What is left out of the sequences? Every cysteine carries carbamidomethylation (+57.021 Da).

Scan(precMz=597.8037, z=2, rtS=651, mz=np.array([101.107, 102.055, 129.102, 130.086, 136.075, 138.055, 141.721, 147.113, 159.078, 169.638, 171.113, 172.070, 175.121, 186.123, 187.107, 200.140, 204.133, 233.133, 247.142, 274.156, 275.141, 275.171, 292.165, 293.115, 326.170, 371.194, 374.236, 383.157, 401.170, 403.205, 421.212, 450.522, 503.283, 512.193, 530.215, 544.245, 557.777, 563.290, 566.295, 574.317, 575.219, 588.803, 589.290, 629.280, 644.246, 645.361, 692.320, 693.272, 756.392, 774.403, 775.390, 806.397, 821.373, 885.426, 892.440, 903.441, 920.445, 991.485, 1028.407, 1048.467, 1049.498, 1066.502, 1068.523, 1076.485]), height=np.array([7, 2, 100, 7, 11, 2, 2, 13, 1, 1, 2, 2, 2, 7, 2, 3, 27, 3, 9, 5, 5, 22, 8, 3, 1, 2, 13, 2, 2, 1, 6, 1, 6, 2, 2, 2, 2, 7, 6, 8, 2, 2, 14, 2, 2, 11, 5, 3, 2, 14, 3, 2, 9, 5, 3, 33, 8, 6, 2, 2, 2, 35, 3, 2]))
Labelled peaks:
* 129.10 = y1-H2O
* 1066.50 = y10
* 903.44 = y9
* 204.13 = y2
* 275.17 = y3
* 589.29 = precursor-NH3++
* 774.40 = y8
* 374.24 = y4
* 147.11 = y1
* 136.08 = imm Y
* 645.36 = y7
* 821.37 = b7
* 292.17 = b2
* 920.45 = b8
* 574.32 = y6
* 101.11 = a1
* 186.12 = y2-H2O
* 130.09 = y1-NH3
* 991.49 = b9
* 421.21 = b3
* 503.28 = y5
* 275.14 = b2-NH3
* 885.43 = y9-H2O
* 692.32 = b6
* 274.16 = b2-H2O
* 293.12 = internal-YE
* 892.44 = a8
* 401.17 = internal-EEAA
* 1049.50 = y10-NH3
* 756.39 = y8-H2O
* 588.80 = precursor-H2O++
* 371.19 = internal-AAEV
* 102.06 = imm E
* 187.11 = y2-NH3
* 171.11 = internal-VA
* 403.21 = b3-H2O
Proposed peptide: KYEEAAEVAGK (almost certain)
PTMs: none | Chemical formula: C52H83N13O19 | Calculated monoisotopic mass: 1193.5928 Da | Share of listed intensity explained: 85% | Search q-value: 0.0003 | From protein: Protein LiaH (liaH, O32201) | Species: Bacillus subtilis | Observed mass: 1193.593 Da

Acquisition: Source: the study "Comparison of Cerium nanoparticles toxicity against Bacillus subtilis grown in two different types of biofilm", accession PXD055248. Organism: Bacillus subtilis. Proteins were subjected to digestion with trypsin. MS used: Q Exactive.